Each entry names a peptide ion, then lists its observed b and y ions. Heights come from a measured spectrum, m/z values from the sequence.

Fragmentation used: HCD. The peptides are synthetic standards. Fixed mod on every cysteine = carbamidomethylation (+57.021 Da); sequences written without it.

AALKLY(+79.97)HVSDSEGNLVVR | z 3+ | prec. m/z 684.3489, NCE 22
143.081 ... 40 b2
175.119 ... 160 y1
274.187 ... 60 y2
373.256 ... 140 y3
439.220 ... 390 b7^2
486.340 ... 80 y4
488.754 ... 1000 b8^2
532.270 ... 340 b9^2
587.807 ... 200 y11^2
589.784 ... 650 b10^2
600.383 ... 80 y5
633.300 ... 250 b11^2
656.336 ... 130 y12^2
657.404 ... 550 y6
697.821 ... 760 b12^2
726.332 ... 180 b13^2
783.353 ... 90 b14^2
786.447 ... 230 y7
834.393 ... 210 y14^2
839.895 ... 220 b15^2
873.479 ... 370 y8
877.433 ... 250 b7
889.430 ... 200 b16^2
898.441 ... 170 y15^2
938.964 ... 210 b17^2
954.983 ... 70 y16^2
988.506 ... 370 y9
1075.538 ... 730 y10
1174.606 ... 50 y11

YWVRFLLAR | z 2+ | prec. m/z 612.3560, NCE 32
175.119 ... 1000 y1
246.156 ... 60 y2
350.150 ... 310 b2
359.240 ... 40 y3
388.250 ... 50 y6^2
437.785 ... 60 y7^2
472.324 ... 50 y4
489.782 ... 40 b7^2
530.824 ... 50 y8^2
605.319 ... 70 b4
619.393 ... 220 y5
865.472 ... 140 b6
978.556 ... 160 b7
1049.593 ... 340 b8

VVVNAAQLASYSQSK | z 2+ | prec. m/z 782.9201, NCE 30
199.144 ... 1000 b2
298.213 ... 180 b3
362.203 ... 240 y3
412.255 ... 80 b4
483.293 ... 230 b5
554.330 ... 170 b6
577.296 ... 320 y11^2
1011.511 ... 670 y9
1082.548 ... 600 y10
1153.585 ... 260 y11
1267.628 ... 440 y12
1366.696 ... 290 y13

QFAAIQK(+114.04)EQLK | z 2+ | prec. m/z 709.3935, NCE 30
147.113 ... 220 y1
260.197 ... 170 y2
276.134 ... 340 b2
347.171 ... 360 b3
388.255 ... 150 y3
418.208 ... 180 b4
444.251 ... 60 y6^2
500.793 ... 170 y7^2
517.298 ... 310 y4
531.293 ... 90 b5
536.311 ... 110 y8^2
571.830 ... 70 y9^2
579.799 ... 60 b9^2
645.364 ... 150 y10^2
659.351 ... 20 b6
759.436 ... 590 y5
887.495 ... 1000 y6
1000.579 ... 670 y7
1071.616 ... 560 y8
1142.653 ... 720 y9
1289.721 ... 40 y10

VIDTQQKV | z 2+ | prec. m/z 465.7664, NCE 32
118.086 ... 20 y1
213.160 ... 270 b2
246.181 ... 190 y2
328.187 ... 60 b3
374.240 ... 110 y3
407.227 ... 20 b7^2
416.232 ... 20 y7^2
429.234 ... 10 b4
502.298 ... 50 y4
603.346 ... 230 y5
718.373 ... 1000 y6
813.446 ... 30 b7
831.457 ... 260 y7

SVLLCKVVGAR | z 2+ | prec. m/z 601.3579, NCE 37
175.119 ... 180 y1
187.108 ... 670 b2
246.156 ... 10 y2
300.192 ... 450 b3
303.178 ... 160 y3
315.208 ... 10 y6^2
395.224 ... 180 y7^2
402.246 ... 270 y4
413.276 ... 20 b4
451.766 ... 120 y8^2
501.314 ... 400 y5
508.308 ... 120 y9^2
557.842 ... 10 y10^2
629.409 ... 460 y6
789.440 ... 1000 y7
902.524 ... 630 y8
1015.608 ... 360 y9